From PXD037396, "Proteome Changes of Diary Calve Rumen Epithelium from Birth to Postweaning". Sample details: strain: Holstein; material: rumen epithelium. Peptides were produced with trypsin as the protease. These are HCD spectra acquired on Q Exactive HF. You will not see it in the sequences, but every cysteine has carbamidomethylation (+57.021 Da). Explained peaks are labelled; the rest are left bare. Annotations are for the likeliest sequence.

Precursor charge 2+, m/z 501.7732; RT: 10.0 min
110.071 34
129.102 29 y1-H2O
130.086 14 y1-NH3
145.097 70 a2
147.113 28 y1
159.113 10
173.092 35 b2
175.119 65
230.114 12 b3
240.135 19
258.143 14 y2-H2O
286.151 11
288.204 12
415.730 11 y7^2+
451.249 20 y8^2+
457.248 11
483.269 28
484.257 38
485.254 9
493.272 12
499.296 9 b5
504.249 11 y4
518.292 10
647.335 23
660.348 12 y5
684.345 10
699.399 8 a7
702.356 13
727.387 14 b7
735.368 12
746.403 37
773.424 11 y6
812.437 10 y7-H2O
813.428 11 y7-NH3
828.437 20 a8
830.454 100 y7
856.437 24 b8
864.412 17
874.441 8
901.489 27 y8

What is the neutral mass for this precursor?
Taking the proton mass 1.00728 off the m/z and then multiplying by 2 gives 1001.532 Da.

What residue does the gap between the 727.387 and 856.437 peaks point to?
Spacing 129.050 -> glutamate (E), residue mass 129.043.

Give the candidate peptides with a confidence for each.
1) TAGLRPMEK (99%)

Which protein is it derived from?
Glycylpeptide N-tetradecanoyltransferase 1 (NMT1, P31717), residues 335 to 343 (shared; other genes: 1).